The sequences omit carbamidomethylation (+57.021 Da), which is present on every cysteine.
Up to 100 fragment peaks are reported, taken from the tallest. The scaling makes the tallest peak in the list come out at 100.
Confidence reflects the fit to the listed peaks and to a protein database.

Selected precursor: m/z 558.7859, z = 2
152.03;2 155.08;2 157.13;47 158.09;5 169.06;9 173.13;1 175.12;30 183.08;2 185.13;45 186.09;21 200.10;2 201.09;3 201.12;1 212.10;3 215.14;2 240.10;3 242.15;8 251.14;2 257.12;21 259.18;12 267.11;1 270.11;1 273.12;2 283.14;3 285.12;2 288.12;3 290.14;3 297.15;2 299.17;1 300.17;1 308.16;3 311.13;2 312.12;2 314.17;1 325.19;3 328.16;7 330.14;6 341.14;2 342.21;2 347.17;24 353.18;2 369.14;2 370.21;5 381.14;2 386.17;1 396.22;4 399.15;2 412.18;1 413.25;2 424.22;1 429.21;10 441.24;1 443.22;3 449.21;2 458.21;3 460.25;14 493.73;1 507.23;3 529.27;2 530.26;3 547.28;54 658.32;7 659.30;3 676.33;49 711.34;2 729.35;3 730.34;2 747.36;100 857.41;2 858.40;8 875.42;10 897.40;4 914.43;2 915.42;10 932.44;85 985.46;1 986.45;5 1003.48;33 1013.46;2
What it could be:
1) LAGQAESLGDR [firm]
PTMs: none
Chemical formula: C45H77N15O18
Mass error: +0.1 ppm
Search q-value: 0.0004
Order not fixed by the main ion series: none
Annotation: 157.13 -> a2, 158.09 -> y1-NH3, 173.13 -> internal-SL-CO, 175.12 -> y1, 183.08 -> internal-AE-H2O, 185.13 -> b2, 186.09 -> internal-GQ, 200.10 -> internal-QA, 201.09 -> internal-AE, 201.12 -> internal-SL, 242.15 -> b3, 257.12 -> internal-AGQ, 270.11 -> internal-AES-H2O, 273.12 -> y2-NH3, 288.12 -> internal-AES, 290.14 -> y2, 328.16 -> internal-AGQA, 330.14 -> y3-NH3, 342.21 -> a4, 347.17 -> y3, 353.18 -> b4-NH3, 370.21 -> b4, 386.17 -> internal-GQAE, 413.25 -> a5, 424.22 -> b5-NH3, 429.21 -> y8-H2O(2+), 441.24 -> b5, 443.22 -> y4-NH3, 458.21 -> y9-NH3(2+), 460.25 -> y4, 493.73 -> y10-NH3(2+), 529.27 -> y5-H2O, 530.26 -> y5-NH3, 547.28 -> y5, 658.32 -> y6-H2O, 659.30 -> y6-NH3, 676.33 -> y6, 729.35 -> y7-H2O, 730.34 -> y7-NH3, 747.36 -> y7, 857.41 -> y8-H2O, 858.40 -> y8-NH3, 875.42 -> y8, 914.43 -> y9-H2O, 915.42 -> y9-NH3, 932.44 -> y9, 985.46 -> y10-H2O, 986.45 -> y10-NH3, 1003.48 -> y10

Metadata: Sample details: organism: Trichodesmium; material: colonies of mixed morphology; setting: open ocean surface, subtropical Atlantic; extract: SDS protein extract, tryptic digest. Protein cleavage by trypsin. Measurements were performed with Q Exactive HF as the instrument.